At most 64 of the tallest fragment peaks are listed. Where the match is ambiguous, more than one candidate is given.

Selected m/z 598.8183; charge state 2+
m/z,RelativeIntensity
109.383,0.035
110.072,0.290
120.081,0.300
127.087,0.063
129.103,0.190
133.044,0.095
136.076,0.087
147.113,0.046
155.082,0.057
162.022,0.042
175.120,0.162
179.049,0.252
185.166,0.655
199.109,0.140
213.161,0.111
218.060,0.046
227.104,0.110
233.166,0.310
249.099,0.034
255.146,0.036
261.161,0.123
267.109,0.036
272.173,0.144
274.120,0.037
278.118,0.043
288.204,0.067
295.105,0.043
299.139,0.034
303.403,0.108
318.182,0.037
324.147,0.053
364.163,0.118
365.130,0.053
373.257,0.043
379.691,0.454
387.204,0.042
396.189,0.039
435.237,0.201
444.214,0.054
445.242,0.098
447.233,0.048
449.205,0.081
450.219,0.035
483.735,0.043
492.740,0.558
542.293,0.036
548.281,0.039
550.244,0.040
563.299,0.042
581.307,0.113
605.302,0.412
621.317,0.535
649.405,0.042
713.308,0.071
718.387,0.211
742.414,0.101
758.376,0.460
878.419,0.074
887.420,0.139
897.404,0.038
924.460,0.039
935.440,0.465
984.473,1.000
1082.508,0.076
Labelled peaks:
| m/z | ion |
|---|---|
| 175.120 | y1 |
| 272.173 | y2 |
| 435.237 | y3 |
| 621.317 | y4 |
| 758.376 | y5 |
| 379.691 | y5^2+ |
| 887.420 | y6 |
| 444.214 | y6^2+ |
| 984.473 | y7 |
| 492.740 | y7^2+ |
| 213.161 | b2 |
| 255.146 | y2-NH3 |
| 483.735 | y7-H2O^2+ |
| 185.166 | a2 |
| 199.109 | internal PE-CO |
| 227.104 | internal PE |
| 249.099 | internal EH-H2O |
| 267.109 | internal EH |
| 324.147 | internal HW |
| 364.163 | internal PEH |
| 550.244 | internal PEHW |
| 713.308 | internal PEHWY |
| 110.072 | imm H |
| 136.076 | imm Y |
Candidates, best first: {"LVPEHWYPR": "99%"}
Elemental formula: C58H81N15O13
Error: +6.9 ppm
Stretches of unproven order: L1-V2

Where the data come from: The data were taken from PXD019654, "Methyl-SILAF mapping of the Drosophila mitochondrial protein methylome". Source species: Drosophila melanogaster. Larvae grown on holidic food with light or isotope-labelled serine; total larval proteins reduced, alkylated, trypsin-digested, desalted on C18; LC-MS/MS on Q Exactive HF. Proteolytic enzyme: trypsin. Fragmentation | HCD.